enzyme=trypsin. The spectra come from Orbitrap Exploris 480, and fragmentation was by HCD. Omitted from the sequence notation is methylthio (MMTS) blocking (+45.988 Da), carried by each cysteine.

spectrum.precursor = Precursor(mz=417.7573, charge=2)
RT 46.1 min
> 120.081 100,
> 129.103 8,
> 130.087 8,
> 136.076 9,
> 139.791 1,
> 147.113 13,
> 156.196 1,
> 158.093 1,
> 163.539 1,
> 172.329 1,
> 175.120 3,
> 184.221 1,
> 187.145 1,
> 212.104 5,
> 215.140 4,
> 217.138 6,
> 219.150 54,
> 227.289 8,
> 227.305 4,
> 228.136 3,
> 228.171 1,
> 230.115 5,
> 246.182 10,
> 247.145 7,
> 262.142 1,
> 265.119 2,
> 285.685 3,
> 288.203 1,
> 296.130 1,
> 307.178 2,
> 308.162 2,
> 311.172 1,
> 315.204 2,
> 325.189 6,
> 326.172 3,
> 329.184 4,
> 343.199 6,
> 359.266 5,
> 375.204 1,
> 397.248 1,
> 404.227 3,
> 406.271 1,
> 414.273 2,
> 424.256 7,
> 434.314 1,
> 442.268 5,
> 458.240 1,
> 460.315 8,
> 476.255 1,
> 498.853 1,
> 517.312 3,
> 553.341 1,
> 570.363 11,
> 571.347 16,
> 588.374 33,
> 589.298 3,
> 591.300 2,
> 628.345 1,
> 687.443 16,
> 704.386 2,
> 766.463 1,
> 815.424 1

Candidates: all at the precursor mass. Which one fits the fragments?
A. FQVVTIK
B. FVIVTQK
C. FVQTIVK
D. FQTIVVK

Pick C, FVQTIVK. b and y ions that find a matching peak: 4 for A, 4 for B, 9 for C and 3 for D.

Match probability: 99%
Explained peaks:
y1: 147.113
y2: 246.182
y3: 359.266
y4: 460.315
y5: 588.374
y6: 687.443
b2: 247.145
b3: 375.204
b4: 476.255
y1-H2O: 129.103
y1-NH3: 130.087
y2-H2O: 228.171
y5-H2O: 570.363
y5-NH3: 571.347
y5-H2O^2: 285.685
b4-H2O: 458.240
a2: 219.150
internal-TI-CO: 187.145
internal-QT-H2O: 212.104
internal-TI: 215.140
internal-VQ: 228.136
internal-QT: 230.115
internal-VQT-H2O: 311.172
internal-QTI-H2O: 325.189
internal-VQT: 329.184
internal-QTI: 343.199
internal-VQTI: 442.268
immonium F: 120.081